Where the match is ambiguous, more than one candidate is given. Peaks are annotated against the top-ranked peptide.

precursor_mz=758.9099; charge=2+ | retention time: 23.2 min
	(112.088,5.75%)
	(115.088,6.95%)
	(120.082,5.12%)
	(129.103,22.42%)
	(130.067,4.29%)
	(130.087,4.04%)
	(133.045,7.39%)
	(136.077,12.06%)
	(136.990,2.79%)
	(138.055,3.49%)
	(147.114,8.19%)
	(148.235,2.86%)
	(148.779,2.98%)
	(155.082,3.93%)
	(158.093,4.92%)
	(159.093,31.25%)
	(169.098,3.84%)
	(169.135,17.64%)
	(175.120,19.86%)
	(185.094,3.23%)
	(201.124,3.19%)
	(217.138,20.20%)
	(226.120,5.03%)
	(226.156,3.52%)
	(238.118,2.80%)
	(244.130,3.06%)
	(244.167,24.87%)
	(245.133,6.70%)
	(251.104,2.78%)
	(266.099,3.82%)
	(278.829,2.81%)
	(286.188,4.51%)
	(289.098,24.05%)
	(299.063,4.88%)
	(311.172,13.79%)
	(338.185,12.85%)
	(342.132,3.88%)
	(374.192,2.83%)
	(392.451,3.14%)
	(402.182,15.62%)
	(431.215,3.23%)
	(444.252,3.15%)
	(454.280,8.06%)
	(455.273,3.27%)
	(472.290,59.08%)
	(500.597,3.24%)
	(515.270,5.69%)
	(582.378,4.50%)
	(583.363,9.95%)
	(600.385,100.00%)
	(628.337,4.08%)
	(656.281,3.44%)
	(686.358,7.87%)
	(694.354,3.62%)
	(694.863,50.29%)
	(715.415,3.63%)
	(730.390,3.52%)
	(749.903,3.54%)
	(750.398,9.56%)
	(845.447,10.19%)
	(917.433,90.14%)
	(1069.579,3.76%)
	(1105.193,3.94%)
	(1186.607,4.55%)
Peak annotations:
ion	m/z
y1	147.114
y5	600.385
y6	715.415
b2	245.133
b3	431.215
b7	917.433
y1-H2O	129.103
y1-NH3	130.087
y2-NH3	286.188
y5-H2O	582.378
y5-NH3	583.363
y9-NH3	1069.579
y10-NH3++	628.337
a2	217.138
p-H2O++	749.903
p-NH3++	750.398
PS internal	185.094
SL internal	201.124
WSQ internal	402.182
PSLR internal	454.280
imm(R-NH3)	112.088
imm(W)	159.093
Call: IMWSQRDPSLRK (prob. 90%)
Molecular formula: C66H109N21O18S
Calculated monoisotopic mass: 1515.7980 Da
Mass error: +4.8 ppm
Cleavages seen: 5 of 11
Observed mass: 1515.805 Da
Order not fixed by the main ion series: I1-M2, S4-R6, P8-R11

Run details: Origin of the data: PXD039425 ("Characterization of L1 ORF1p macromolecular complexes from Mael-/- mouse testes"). The sample material stems from Mus musculus. The proteins underwent trypsin digestion. Spectra from Q Exactive, fragmentation method HCD.